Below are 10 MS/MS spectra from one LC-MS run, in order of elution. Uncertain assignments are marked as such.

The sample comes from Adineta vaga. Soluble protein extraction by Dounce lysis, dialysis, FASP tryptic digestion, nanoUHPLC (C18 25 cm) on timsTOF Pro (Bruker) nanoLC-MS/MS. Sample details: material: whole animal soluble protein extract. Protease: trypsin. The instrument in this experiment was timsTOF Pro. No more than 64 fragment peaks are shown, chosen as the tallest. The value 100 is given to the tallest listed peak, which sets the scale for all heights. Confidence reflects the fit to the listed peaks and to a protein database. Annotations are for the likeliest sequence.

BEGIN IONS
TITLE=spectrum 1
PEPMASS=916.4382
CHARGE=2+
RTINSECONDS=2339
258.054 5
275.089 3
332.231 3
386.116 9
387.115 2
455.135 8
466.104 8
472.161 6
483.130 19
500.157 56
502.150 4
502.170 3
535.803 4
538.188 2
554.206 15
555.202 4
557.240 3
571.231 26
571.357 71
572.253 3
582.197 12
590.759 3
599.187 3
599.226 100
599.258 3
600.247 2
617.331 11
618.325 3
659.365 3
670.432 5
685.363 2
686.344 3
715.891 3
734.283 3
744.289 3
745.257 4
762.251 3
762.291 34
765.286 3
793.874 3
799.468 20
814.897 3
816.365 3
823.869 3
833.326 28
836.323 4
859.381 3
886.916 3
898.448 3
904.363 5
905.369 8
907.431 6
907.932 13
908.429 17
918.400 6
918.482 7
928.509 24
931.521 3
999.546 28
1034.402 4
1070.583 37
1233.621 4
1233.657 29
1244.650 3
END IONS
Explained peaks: 258.05 is b2 | 332.23 is y3 | 386.12 is b3 | 472.16 is a4 | 483.13 is b4-NH3 | 500.16 is b4 | 535.80 is y11 2+ | 571.23 is a5 | 571.36 is y6 | 582.20 is b5-NH3 | 599.23 is b5 | 617.33 is y12 2+ | 670.43 is y7 | 744.29 is b6-H2O | 745.26 is b6-NH3 | 762.29 is b6 | 799.47 is y8 | 833.33 is b7 | 904.36 is b8 | 907.43 is prec-H2O 2+ | 907.93 is prec-NH3 2+ | 908.43 is prec-NH3 2+ isotope | 928.51 is y9 | 999.55 is y10 | 1070.58 is y11 | 1233.66 is y12
First choice: C[+57.0215]N[-17.0265]QNVYAAEEVPAAGKK
Match confidence: 55%
Lower-ranked matches: C[+57.0215]NQ[-17.0265]NVYAAEEVPAAGKK 15%; another sequence or form 30%
Positional isomers that this scan does not fully resolve.
Neutral mass: 1830.862 Da

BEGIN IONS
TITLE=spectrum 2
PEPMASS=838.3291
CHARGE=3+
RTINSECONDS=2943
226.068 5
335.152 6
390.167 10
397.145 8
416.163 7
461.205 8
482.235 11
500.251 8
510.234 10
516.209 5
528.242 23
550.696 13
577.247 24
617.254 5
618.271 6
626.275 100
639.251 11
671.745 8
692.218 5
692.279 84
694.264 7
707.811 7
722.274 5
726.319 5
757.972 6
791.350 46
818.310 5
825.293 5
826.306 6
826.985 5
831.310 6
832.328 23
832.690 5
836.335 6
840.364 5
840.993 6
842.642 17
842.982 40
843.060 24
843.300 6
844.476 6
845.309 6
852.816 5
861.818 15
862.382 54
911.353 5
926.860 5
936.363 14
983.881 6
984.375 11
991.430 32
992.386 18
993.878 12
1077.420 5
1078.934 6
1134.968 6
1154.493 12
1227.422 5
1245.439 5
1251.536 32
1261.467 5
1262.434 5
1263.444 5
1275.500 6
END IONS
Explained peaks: 335.15 is y2 | 390.17 is int PYE | 397.15 is b4-H2O | 461.21 is int PYEA | 500.25 is a5 | 510.23 is b5-H2O | 528.24 is b5 | 577.25 is y4 | 626.28 is y10 2+ | 692.28 is y5 | 707.81 is y11 2+ | 726.32 is b7-H2O | 791.35 is y6 | 832.33 is prec-H2O 3+ | 862.38 is y7 | 926.86 is y15-H2O 2+ | 984.38 is y16-H2O 2+ | 991.43 is y8 | 1154.49 is y9 | 1251.54 is y10 | 1262.43 is b11 | 1263.44 is b11 isotope
First choice: ENNGIDTEDSYPYEAVDNQC[+57.0215]R plus an aluminium ion in place of three protons (+23.958 Da), site not determined
Match confidence: 90%
Neutral mass: 2511.965 Da

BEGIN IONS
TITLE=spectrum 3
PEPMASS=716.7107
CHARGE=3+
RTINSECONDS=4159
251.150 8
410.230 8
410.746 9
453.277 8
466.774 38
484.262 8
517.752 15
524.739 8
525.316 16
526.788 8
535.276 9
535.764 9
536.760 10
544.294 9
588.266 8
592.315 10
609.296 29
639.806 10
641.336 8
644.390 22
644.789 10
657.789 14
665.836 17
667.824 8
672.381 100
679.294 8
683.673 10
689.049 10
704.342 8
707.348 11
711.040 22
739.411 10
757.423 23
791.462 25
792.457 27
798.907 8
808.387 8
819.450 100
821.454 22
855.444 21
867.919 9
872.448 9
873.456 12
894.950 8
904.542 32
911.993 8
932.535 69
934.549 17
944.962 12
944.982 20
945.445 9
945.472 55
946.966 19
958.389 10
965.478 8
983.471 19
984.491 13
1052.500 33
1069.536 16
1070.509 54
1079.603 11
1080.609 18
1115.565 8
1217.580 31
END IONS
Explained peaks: 410.23 is b7 2+ | 466.77 is b8 2+ | 525.32 is b5 | 535.28 is y9 2+ | 644.39 is a6 | 672.38 is b6 | 711.04 is prec-NH3 3+ | 739.41 is y6-H2O | 757.42 is y6 | 791.46 is a7 | 819.45 is b7 | 872.45 is y7 | 904.54 is a8 | 932.54 is b8 | 944.96 is b16 2+ | 983.47 is y8-NH3 | 1052.50 is y9-NH3 | 1069.54 is y9 | 1079.60 is b9
First choice: RPLSAFFLFS[-18.0106]QDERPDIK
Match confidence: 35%
Lower-ranked matches: another sequence or form 65%
Neutral mass: 2147.110 Da

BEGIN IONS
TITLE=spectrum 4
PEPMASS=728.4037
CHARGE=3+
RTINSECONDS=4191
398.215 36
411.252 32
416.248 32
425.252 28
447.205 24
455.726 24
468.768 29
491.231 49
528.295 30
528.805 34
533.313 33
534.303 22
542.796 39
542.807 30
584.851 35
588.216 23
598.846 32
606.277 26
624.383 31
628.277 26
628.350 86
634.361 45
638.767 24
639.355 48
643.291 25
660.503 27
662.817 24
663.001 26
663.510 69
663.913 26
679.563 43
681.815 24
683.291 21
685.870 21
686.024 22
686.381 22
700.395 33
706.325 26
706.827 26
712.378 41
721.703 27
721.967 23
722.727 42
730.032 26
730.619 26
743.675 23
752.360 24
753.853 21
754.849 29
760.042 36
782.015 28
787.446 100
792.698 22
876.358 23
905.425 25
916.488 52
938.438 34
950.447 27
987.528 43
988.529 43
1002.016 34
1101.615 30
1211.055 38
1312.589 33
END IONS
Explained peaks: 398.22 is y3 | 416.25 is b7-H2O 2+ | 425.25 is b7 2+ | 468.77 is b8 2+ | 598.85 is b10 2+ | 624.38 is y5 | 634.36 is b11 2+ | 639.36 is b5 | 722.73 is prec-NH3 3+ | 787.45 is y6 | 916.49 is y7 | 987.53 is y8 | 988.53 is y8 isotope
First choice: ERPAK[+57.0215]PISFLAEYLLNHK
Match confidence: 35%
Lower-ranked matches: another sequence or form 65%
Neutral mass: 2182.189 Da

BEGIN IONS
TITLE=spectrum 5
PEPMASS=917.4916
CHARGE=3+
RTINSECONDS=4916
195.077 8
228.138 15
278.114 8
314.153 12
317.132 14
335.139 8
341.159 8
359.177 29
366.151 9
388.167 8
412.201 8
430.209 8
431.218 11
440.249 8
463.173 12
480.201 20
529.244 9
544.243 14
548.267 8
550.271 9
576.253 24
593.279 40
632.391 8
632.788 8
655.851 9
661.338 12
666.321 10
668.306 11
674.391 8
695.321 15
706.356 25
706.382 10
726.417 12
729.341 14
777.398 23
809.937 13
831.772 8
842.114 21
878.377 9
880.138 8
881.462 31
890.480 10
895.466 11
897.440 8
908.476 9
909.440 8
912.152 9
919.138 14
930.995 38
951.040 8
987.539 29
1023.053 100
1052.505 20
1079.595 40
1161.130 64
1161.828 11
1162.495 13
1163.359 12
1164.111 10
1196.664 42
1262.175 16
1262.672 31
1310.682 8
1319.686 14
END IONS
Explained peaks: nothing assigned
First choice: none found
Neutral mass: 2749.453 Da

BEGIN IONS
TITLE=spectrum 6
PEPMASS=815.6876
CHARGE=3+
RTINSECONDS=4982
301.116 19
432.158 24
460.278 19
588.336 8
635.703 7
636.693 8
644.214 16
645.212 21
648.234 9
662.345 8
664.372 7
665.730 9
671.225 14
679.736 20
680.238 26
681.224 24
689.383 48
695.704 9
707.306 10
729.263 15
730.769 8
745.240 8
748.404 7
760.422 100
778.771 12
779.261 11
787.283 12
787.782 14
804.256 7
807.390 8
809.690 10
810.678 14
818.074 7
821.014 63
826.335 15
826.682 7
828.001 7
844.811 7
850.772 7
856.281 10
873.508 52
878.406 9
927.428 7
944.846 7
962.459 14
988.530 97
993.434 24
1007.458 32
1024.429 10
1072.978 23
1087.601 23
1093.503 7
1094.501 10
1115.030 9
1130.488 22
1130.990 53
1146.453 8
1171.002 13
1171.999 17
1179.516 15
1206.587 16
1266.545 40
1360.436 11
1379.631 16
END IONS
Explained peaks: 301.12 is b3 | 432.16 is b4 | 460.28 is y4 | 588.34 is y5 | 648.23 is b6 | 689.38 is y6 | 745.24 is b7-H2O | 760.42 is y7 | 809.69 is prec-H2O 3+ | 873.51 is y8 | 988.53 is y9 | 1007.46 is y18 2+ | 1072.98 is y19 2+ | 1087.60 is y10 | 1130.49 is y20 2+ | 1130.99 is y20 2+ isotope
First choice: NADMSEDMQQDAVDIATQALEK with a sodium ion in place of a proton (+21.982 Da); the site is not settled
Match confidence: 90%
Neutral mass: 2444.041 Da

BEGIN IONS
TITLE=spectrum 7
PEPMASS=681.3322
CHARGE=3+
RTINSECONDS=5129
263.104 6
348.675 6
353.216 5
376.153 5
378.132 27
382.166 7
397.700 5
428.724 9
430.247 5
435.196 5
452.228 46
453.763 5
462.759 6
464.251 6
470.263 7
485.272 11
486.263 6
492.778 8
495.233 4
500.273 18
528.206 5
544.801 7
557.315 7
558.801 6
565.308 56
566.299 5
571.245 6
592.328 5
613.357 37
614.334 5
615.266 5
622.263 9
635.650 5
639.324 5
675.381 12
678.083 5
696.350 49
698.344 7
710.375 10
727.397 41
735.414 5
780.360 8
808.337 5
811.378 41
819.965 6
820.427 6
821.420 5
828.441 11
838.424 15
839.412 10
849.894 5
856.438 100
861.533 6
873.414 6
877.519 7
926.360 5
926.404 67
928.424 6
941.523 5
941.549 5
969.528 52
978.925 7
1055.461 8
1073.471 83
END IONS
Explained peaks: 263.10 is int FD | 348.68 is y5 2+ | 353.22 is b3-H2O | 378.13 is int FDD | 428.72 is b7 2+ | 435.20 is y3-NH3 | 452.23 is y3 | 470.26 is int INEI | 485.27 is b8 2+ | 500.27 is b4 | 558.80 is b9 2+ | 565.31 is y4 | 613.36 is b5 | 696.35 is y5 | 710.38 is b6-NH3 | 727.40 is b6 | 811.38 is y6 | 828.44 is a7 | 838.42 is b7-H2O | 839.41 is b7-NH3 | 856.44 is b7 | 926.40 is y7 | 969.53 is b8 | 1055.46 is y8-H2O | 1073.47 is y8
First choice: KIED[+14.0157]INEIFDDMLNYR
Match confidence: 50%
Lower-ranked matches: KIE[+14.0157]DINEIFDDMLNYR 20%; K[+14.0157]IEDINEIFDDMLNYR 5%; K[+14.0157]LEDINEIFDDMINYR 5%
Neutral mass: 2040.975 Da

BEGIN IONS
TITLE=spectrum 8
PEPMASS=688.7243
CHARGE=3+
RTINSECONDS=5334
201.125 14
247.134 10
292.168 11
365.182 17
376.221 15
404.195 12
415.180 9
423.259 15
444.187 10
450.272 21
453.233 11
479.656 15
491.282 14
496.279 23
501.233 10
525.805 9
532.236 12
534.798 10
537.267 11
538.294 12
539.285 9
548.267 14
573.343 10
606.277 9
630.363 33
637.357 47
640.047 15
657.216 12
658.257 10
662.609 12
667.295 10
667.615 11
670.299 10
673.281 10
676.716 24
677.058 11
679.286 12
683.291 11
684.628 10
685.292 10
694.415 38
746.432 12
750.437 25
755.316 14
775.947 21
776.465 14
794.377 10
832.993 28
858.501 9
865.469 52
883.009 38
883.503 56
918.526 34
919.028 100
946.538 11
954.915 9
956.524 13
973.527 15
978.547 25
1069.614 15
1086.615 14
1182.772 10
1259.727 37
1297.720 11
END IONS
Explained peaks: nothing assigned
First choice: no peptide assigned
Neutral mass: 2063.151 Da

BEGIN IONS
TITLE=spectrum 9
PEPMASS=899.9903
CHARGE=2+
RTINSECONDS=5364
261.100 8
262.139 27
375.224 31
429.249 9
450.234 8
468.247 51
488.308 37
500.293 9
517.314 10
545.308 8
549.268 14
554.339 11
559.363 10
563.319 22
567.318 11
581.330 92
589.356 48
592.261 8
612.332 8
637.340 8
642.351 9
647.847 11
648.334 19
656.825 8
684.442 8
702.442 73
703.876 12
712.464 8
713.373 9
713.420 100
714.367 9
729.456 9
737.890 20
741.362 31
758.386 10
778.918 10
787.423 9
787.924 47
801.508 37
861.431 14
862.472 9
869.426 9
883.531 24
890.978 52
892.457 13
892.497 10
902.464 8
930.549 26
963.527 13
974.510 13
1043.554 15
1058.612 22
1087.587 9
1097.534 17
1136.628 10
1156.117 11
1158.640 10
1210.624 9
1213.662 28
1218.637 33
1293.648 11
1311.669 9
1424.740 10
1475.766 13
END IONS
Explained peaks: 262.14 is y2 | 375.22 is y3 | 450.23 is b4-H2O | 468.25 is b4 | 488.31 is y4 | 549.27 is b9 2+ | 563.32 is b5-H2O | 581.33 is b5 | 589.36 is y5 | 702.44 is y6 | 703.88 is b12-H2O 2+ | 741.36 is b6 | 778.92 is y13-H2O 2+ | 787.92 is y13 2+ | 801.51 is y7 | 869.43 is b7 | 890.98 is prec-H2O 2+ | 930.55 is y8 | 1058.61 is y9 | 1097.53 is b9 | 1210.62 is b10 | 1218.64 is y10 | 1293.65 is b11-H2O | 1311.67 is b11 | 1424.74 is b12
First choice: [-18.0106]-ELKDIC[+57.0215]QEVLTLLDK
Match confidence: 55%
Lower-ranked matches: another sequence or form 45%
Neutral mass: 1797.966 Da

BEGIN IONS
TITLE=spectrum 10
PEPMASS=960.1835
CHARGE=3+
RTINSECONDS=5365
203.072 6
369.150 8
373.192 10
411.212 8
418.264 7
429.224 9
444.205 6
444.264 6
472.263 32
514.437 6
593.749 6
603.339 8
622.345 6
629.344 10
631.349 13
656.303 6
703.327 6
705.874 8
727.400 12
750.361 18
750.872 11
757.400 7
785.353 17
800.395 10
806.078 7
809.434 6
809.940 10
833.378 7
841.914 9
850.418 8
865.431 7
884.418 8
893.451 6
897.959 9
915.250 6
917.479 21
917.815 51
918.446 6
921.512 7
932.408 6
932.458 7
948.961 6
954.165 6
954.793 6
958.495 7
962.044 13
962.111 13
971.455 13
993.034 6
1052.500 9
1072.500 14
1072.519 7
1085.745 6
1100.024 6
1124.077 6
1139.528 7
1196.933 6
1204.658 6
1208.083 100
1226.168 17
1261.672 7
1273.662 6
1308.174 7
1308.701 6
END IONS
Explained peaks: 411.21 is b3-H2O | 418.26 is y4 | 429.22 is b3 | 622.35 is y12-H2O 2+ | 629.34 is b5 | 631.35 is y12 2+ | 727.40 is b14-NH3 2+ | 809.43 is b15 2+ | 809.94 is b15 2+ isotope | 917.48 is y26 3+ | 917.82 is y26 3+ isotope | 954.17 is prec-H2O 3+ | 1204.66 is y11 | 1261.67 is y12
First choice: KHYTVGGLTDVLSVFGPVKD[+14.0157]DFATLGK
Match confidence: 15%
Lower-ranked matches: KHYTVGGLTDVLSVFGPVKDD[+14.0157]FATLGK 15%; another sequence or form 70%
Positional isomers that this scan does not fully resolve.
Neutral mass: 2877.529 Da